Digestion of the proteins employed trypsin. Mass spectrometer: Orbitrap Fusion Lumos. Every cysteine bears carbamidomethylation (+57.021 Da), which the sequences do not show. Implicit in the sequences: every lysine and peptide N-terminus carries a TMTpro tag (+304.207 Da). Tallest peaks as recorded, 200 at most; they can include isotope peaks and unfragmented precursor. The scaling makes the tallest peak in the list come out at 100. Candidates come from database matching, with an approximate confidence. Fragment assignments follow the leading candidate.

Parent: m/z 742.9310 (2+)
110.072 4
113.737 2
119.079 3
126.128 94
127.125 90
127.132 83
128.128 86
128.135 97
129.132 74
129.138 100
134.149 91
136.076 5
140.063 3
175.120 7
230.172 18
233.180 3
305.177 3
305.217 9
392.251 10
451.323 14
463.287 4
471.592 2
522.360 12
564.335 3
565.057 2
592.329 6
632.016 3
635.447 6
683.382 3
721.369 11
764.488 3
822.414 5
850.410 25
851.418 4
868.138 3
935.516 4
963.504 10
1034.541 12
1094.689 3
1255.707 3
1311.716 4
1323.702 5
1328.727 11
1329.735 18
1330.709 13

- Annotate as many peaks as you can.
  451.323 is y(1), 522.360 is y(2), 635.447 is y(3), 764.488 is y(4), 392.251 is b(1), 463.287 is b(2), 592.329 is b(3), 721.369 is b(4), 850.410 is b(5), 963.504 is b(6), 1034.541 is b(7), 564.335 is a(3), 305.217 is cleaved tag, 126.128 is reporter ion, 127.125 is reporter ion, 127.132 is reporter ion, 128.128 is reporter ion, 128.135 is reporter ion, 129.132 is reporter ion, 129.138 is reporter ion, 134.149 is reporter ion, 851.418 is b(5) M+1

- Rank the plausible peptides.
  SAEEELAK
Confidence in the match: confident

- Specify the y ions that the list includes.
  y1, y2, y3 and y4.